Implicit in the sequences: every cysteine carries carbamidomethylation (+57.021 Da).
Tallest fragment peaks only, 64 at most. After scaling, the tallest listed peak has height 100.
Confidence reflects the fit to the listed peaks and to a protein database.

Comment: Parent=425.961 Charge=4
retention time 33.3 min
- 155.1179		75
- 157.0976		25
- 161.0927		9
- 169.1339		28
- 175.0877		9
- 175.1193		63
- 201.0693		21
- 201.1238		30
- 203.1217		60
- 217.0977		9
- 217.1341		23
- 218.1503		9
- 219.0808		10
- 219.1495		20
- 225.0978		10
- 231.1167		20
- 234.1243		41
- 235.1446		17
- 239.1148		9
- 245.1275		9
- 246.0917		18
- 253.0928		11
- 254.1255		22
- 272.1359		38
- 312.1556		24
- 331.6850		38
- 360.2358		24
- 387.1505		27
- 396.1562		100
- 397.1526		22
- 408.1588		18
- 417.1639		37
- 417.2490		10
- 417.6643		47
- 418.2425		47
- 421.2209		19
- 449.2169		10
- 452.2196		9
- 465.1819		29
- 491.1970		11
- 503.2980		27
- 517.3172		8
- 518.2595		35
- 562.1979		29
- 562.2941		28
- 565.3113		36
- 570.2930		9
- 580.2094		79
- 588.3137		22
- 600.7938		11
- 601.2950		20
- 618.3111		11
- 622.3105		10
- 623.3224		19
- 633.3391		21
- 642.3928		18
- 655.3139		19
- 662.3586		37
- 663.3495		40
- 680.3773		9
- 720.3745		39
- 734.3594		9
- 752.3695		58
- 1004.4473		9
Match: GVVMNPVDHPHGGGE[Methyl]GK
How sure: very low, 20%
Not ruled out: GVVMNPVDHPHGGGEGK[Methyl] (very low, 15%); other (moderate, 65%)
The site of the modification is ambiguous.
Measured neutral mass: 1699.815 Da
Peak assignments (top candidate): 157.0976 [b2]; 452.2196 [b14^3]; 518.2595 [y6]; 600.7938 [y12^2]; 655.3139 [y7]; 734.3594 [y8-18]; 752.3695 [y8]; 1004.4473 [y10]

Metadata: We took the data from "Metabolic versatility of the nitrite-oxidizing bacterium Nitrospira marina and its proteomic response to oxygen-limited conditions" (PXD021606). The sample was prepared from Nitrospira marina Nb-295. Protease used: trypsin. The mass spectrometer used for acquisition was Q Exactive.